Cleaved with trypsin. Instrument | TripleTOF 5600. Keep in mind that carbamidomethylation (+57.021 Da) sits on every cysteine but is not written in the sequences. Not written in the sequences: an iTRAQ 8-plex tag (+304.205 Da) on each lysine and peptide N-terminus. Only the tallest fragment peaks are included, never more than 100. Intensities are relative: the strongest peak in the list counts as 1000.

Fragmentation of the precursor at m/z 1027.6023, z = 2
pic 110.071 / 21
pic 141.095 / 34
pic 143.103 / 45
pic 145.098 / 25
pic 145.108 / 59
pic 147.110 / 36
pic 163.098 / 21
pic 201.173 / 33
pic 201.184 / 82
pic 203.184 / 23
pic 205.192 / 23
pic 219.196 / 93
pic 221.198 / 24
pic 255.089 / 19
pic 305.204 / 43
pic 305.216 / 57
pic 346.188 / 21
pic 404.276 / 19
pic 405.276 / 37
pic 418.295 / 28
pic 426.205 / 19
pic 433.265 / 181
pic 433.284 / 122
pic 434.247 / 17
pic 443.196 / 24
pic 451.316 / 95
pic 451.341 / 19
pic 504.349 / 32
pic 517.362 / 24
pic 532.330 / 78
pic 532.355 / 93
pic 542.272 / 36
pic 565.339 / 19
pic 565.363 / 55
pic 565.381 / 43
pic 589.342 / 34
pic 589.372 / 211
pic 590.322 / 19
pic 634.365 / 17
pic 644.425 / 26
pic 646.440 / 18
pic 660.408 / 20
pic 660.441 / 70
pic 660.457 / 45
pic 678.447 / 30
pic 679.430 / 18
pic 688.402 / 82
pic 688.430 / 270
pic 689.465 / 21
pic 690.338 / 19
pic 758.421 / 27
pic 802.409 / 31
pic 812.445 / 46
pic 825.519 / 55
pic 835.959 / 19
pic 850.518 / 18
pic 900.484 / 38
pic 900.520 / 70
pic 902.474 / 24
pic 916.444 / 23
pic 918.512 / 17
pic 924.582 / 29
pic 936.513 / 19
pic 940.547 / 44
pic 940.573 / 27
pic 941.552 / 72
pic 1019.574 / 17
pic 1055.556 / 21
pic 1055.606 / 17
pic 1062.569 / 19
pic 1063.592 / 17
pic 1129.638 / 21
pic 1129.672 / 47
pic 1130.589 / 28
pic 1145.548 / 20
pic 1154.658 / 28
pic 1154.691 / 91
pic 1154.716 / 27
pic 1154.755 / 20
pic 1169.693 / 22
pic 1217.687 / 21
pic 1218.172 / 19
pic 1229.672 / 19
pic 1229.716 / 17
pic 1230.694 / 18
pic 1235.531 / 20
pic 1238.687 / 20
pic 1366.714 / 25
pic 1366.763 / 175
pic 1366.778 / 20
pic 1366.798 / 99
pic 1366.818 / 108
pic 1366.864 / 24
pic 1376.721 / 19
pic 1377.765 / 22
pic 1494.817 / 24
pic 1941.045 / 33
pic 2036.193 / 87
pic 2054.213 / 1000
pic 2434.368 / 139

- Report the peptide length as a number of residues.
  Residues: 13.

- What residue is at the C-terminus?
  The residue is lysine (K).

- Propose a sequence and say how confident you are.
  QVGVPN[+0.9840]MVVFLNK - 98%

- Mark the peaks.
  a1 = 405.276; b1 = 433.265; internal VPN[+0.9840]M = 443.196; y1 = 451.316; a2 = 504.349; b2 = 532.330; y2 = 565.363; b3 = 589.372; y3 = 678.447; b4 = 688.430; y4 = 825.519; b6 = 900.520; y5 = 924.582; y7 = 1154.691; b9 = 1229.672; y9 = 1366.763